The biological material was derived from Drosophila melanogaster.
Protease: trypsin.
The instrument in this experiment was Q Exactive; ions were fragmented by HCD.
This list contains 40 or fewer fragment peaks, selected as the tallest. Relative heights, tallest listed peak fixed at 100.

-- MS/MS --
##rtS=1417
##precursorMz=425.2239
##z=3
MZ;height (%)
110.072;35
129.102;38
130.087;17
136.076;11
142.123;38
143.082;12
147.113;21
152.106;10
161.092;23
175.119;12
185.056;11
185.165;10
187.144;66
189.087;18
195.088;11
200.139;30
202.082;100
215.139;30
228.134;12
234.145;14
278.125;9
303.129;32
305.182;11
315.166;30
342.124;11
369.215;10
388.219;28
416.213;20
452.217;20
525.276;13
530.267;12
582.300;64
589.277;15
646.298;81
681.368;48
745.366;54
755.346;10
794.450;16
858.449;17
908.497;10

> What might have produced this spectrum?
ITSNLVGHM(+15.99)ASK 99%

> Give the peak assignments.
110.072 -> immonium H | 129.102 -> y1-18 | 130.087 -> y1-17 | 147.113 -> y1 | 161.092 -> int. TS-28 | 187.144 -> a2 | 189.087 -> int. TS | 195.088 -> int. GH | 200.139 -> int. NL-28 | 202.082 -> int. SN | 215.139 -> b2 | 228.134 -> int. NL | 234.145 -> y2 | 303.129 -> int. TSN | 305.182 -> y3 | 315.166 -> int. SNL | 342.124 -> int. GHM(+15.99) | 388.219 -> a4 | 416.213 -> b4 | 452.217 -> y4 | 525.276 -> y5-64 | 530.267 -> y10^2+ | 582.300 -> y6-64 | 589.277 -> y5 | 646.298 -> y6 | 681.368 -> y7-64 | 745.366 -> y7 | 794.450 -> y8-64 | 858.449 -> y8 | 908.497 -> y9-64

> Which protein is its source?
Signal recognition particle 9 kDa protein (Srp9, Q9VSC1), residues 65 to 76.

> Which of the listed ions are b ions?
b2 and b4.

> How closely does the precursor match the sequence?
The error is +0.2 ppm relative to the theoretical m/z of 425.2238.